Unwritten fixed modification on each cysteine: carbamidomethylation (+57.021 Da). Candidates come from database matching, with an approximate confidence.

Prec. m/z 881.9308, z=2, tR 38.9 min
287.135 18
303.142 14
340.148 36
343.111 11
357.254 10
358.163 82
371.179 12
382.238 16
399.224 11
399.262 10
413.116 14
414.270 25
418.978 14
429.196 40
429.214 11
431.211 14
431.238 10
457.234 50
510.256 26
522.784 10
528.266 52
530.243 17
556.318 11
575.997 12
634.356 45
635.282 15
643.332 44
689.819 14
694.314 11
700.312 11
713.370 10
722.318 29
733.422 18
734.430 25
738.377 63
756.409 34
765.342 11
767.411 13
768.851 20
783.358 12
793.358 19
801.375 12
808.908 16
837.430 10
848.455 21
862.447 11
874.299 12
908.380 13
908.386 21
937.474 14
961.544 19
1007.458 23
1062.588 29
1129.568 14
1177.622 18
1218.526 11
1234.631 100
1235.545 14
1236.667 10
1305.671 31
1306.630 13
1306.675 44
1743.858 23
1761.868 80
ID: ILAETDIVDASEMAER
Conf.: high
PTMs: none
Share of listed intensity explained: 16%
Bonds covered: 8 of 15
Protein match: Transcriptional regulator, MarR family (BruAb2_1099, Q576G2)
Protein positions: 65-80
Observed mass: 1761.847 Da
Residues whose order the peaks leave open: A3-T5, E12-R16
Fragment matches: 287.135 [y2-NH3], 635.282 [y5], 643.332 [b6], 722.318 [y6], 756.409 [b7], 768.851 [y14 2+], 793.358 [y7], 908.380 [y8], 1007.458 [y9], 1218.526 [y11-NH3], 1235.545 [y11]
Another precursor seems to contribute: EVEVAGDTIDVGYGPIK (2+, m/z 881.45): 358.163 [b3], 414.270 [y4], 457.234 [b4], 528.266 [b5], 634.356 [y6], 733.422 [y7], 848.455 [y8], 961.544 [y9], 1062.588 [y10], 1177.622 [y11], 1234.631 [y12], 1305.671 [y13]

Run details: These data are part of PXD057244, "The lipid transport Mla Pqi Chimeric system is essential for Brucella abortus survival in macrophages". Sample organism: Brucella abortus. Enzyme used for proteolysis: trypsin. Instrument | timsTOF Pro.